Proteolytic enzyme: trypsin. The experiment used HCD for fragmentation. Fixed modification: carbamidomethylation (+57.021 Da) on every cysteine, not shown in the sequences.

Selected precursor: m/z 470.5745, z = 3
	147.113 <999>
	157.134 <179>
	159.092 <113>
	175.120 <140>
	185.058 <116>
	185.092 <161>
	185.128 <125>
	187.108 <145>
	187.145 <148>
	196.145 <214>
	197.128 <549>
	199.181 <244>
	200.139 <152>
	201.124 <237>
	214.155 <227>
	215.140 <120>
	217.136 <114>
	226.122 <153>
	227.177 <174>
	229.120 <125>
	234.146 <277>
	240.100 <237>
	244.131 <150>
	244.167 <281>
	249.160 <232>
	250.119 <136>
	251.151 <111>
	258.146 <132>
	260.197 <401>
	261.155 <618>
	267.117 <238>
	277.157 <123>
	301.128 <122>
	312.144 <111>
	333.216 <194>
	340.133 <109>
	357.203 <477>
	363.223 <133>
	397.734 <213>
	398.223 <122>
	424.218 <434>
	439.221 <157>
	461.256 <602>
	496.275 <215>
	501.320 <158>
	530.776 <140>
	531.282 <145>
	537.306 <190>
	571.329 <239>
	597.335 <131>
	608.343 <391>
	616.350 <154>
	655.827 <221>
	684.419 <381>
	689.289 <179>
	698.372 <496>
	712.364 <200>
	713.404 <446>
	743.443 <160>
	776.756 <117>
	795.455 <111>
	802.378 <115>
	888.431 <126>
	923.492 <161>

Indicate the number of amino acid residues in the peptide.
12 residues long.

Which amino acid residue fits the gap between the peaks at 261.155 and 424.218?
For a gap of 163.063, the match is tyrosine (Y), with residue mass 163.063.

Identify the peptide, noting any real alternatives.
{"VSYHN(deam)SIALYNK": "98%"}

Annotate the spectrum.
y1 (147.113); b2 (187.108); y2-NH3 (244.131); y2 (261.155); y3 (424.218); y9++ (530.776); y9++ 13C (531.282); y4 (537.306); y5 (608.343); y11++ (655.827); b6 (689.289); b7 (802.378); y8 (923.492)